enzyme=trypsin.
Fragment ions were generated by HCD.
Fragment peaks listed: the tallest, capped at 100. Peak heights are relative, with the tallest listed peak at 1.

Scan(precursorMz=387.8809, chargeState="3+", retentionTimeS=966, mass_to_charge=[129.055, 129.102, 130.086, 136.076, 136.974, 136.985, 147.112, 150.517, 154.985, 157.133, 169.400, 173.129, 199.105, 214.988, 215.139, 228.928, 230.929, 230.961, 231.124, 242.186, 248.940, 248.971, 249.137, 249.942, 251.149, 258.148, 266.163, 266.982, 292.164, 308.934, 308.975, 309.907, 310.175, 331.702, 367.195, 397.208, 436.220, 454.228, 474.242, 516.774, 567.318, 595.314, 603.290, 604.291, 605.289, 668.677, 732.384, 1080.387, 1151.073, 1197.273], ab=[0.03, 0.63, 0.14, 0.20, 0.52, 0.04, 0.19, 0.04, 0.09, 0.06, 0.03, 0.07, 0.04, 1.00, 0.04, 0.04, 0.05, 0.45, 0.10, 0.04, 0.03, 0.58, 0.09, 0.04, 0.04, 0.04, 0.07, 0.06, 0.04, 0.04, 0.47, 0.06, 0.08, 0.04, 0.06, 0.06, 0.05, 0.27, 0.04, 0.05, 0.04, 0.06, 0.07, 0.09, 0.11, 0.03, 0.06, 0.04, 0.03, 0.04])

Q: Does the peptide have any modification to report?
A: No, there is none to report.

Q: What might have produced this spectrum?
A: KHIESLGSYK
Match probability: 99%

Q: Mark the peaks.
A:
129.10  y1-18
454.23  y4
136.08  Imm-Y
147.11  y1
130.09  y1-17
249.14  b2-17
310.18  y2
266.16  b2
397.21  y3
595.31  b5
436.22  y4-18
292.16  y2-18
567.32  y5
199.11  y3^2